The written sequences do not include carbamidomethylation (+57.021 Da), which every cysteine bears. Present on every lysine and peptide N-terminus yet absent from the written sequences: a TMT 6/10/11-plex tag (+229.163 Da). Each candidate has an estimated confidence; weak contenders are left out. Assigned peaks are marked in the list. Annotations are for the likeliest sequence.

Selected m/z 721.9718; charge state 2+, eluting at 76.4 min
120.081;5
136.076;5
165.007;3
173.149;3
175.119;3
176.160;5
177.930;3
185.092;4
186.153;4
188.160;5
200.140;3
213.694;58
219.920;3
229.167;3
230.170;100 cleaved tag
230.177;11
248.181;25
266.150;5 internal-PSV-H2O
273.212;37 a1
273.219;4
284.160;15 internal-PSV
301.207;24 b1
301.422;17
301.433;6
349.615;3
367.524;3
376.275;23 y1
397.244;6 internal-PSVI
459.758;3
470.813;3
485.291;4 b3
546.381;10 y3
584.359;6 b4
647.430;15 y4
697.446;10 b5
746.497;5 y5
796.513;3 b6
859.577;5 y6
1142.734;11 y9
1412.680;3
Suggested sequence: APSVIVTGLK [almost certain, 99%]
Mods: only the fixed ones
Molecular formula: C61[13C]8H121N13[15N]2O17
Theoretical neutral mass: 1441.9274 Da
Error: +1.1 ppm
Backbone bonds with an ion: 7 of 9
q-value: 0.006

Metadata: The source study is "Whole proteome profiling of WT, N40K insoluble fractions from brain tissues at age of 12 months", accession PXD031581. Species of origin: Mus musculus. Sample details: run type: fraction series; material: hippocampus; time: 12 months of age; extract: RIPA-insoluble fraction (8 M urea, 2% SDS); tmt mix: wild type and N40K transgenic; fraction: 29. The digesting enzyme was trypsin. Measured on Q Exactive HF (HCD).